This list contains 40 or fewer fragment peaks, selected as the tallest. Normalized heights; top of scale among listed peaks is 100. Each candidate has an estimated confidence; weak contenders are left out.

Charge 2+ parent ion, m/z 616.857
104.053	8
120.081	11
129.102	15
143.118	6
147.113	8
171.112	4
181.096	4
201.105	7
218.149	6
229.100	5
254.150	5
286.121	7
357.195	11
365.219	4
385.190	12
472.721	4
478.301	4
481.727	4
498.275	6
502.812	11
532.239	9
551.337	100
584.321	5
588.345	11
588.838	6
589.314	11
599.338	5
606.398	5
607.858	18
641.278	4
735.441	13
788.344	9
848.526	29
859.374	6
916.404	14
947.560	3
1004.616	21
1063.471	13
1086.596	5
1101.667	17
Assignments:
y1 +K 147.11
y2 +A 218.15
y3 +F 365.22
y4 +L 478.30
y5 +K 606.40
y6 +E 735.44
y7 +I 848.53
y9 +GV 1004.62
y9++ 502.81
y10 +P 1101.67
y10++ 551.34
b2 +MP 229.10
b3 +G 286.12
b4 +V 385.19
b5 +I 498.28
b10 1086.60
y1-H2O 129.10
a2 201.11
a4 357.20
precursor-H2O++ 607.86
PGV internal 254.15
imm M 104.05
imm F 120.08
Proposed sequence: MPGVIEKLFAK, near certain
Modifications: none; Calculated monoisotopic mass: 1231.6999 Da; Bonds covered: 10 of 10

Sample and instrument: Recorded for this sample: run type: standard. Ion dissociation was performed by HCD. Material: synthetic peptides.